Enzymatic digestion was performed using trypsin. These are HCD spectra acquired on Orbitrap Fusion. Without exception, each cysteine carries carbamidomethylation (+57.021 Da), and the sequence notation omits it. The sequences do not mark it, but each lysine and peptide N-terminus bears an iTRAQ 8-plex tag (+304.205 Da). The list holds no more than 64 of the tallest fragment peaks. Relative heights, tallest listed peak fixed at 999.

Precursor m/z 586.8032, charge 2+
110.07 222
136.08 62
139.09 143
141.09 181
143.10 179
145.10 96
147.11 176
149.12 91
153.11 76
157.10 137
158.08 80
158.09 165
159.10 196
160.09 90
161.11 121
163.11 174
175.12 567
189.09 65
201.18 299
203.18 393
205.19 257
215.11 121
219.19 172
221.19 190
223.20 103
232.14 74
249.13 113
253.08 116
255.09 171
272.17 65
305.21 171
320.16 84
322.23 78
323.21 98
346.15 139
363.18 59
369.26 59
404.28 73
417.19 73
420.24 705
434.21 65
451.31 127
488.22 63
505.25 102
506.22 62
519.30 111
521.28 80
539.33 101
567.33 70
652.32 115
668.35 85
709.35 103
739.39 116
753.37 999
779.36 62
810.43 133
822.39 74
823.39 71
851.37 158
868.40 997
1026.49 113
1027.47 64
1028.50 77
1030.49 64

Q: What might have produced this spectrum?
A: DTFAAMGR
Match probability: 99%

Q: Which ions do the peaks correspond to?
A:
- 753.37: y7
- 420.24: b1
- 175.12: y1
- 158.09: y1-NH3
- 346.15: y3-NH3
- 810.43: b5
- 215.11: y2-NH3
- 739.39: b4
- 652.32: y6
- 505.25: y5
- 668.35: b3
- 320.16: internal-TFA
- 521.28: b2
- 232.14: y2
- 417.19: y4-NH3
- 434.21: y4
- 488.22: y5-NH3
- 363.18: y3

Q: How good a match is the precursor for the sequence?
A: A theoretical m/z of 586.8054 puts the error at -3.7 ppm.